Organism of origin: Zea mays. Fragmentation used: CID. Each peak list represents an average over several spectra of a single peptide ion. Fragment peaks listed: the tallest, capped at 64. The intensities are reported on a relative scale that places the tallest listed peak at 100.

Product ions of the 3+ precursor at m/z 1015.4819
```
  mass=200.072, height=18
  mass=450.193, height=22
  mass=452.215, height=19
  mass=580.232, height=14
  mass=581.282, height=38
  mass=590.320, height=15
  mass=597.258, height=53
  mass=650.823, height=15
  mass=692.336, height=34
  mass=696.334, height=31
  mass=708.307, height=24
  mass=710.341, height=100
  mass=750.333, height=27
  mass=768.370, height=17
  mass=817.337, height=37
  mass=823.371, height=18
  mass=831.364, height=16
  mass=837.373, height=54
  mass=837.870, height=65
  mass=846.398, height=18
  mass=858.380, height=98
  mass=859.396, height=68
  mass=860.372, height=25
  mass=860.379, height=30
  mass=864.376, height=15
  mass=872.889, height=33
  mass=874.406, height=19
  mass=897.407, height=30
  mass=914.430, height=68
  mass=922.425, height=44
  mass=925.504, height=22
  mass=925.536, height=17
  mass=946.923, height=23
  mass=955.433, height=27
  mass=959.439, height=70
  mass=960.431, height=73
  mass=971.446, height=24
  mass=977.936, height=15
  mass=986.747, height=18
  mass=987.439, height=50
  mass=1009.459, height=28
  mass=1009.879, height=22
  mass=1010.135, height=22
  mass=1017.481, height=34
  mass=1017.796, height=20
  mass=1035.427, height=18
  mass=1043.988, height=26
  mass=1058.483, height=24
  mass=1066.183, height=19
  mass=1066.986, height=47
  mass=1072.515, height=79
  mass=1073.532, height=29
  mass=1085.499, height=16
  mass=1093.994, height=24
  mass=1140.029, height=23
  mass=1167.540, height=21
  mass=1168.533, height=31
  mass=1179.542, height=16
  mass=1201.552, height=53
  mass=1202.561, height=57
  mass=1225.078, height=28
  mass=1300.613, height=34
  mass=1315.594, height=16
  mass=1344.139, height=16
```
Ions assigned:
  581.282 y5
  858.380 y7
  959.439 y8
  1072.515 y9
  1201.552 y10
  1300.613 y11
  650.823 y11 2+
  450.193 b4
  597.258 b5
  710.341 b6
  914.430 b8
  971.446 b9
  580.232 b5-NH3
  692.336 b6-H2O
  750.333 b7-NH3
  897.407 b8-NH3
  1179.542 b11-H2O
  1009.459 precursor-H2O 3+
  859.396 y7 iso1
  960.431 y8 iso1
  1073.532 y9 iso1
  1202.561 y10 iso1
Proposed sequence: YTNAFLGFGPENTNFAVELTYNYGVDK (90%)
Chemical formula: C141H198N32O44
Bonds covered: 11 of 26